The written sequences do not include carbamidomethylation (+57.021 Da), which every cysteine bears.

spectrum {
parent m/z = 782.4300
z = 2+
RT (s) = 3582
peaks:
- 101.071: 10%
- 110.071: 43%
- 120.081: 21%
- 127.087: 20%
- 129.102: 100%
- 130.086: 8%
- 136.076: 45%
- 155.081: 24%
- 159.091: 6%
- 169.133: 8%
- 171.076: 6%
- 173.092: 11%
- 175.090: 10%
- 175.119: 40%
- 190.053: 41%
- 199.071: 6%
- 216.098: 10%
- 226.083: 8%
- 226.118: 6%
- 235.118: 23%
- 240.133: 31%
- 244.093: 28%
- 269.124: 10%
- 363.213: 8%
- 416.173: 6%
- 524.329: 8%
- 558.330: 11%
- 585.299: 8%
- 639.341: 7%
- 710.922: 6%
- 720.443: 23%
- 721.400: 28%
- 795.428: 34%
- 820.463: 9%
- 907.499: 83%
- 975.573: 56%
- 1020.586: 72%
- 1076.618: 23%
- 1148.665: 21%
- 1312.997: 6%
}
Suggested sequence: ATNEKLSVYAALQR
Chance of being right: 99%
Next best: none
Mass error: +2.4 ppm; Matched intensity: 41%; Backbone bonds with an ion: 8 of 13; Species: Homo sapiens; Measured neutral mass: 1562.845 Da; Order not fixed by the main ion series: A1-T2, N3-E4, A10-Q13
Fragment matches: 101.071 (Imm-Q); 136.076 (Imm-Y); 155.081 (b2-H2O); 173.092 (b2); 175.119 (y1); 269.124 (b3-H2O); 416.173 (b4); 558.330 (y5); 639.341 (b6-H2O); 721.400 (y6); 820.463 (y7); 907.499 (y8); 1020.586 (y9); 1148.665 (y10)

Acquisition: Sample source (organism): Homo sapiens. Proteolytic enzyme: trypsin. Fragmentation = HCD.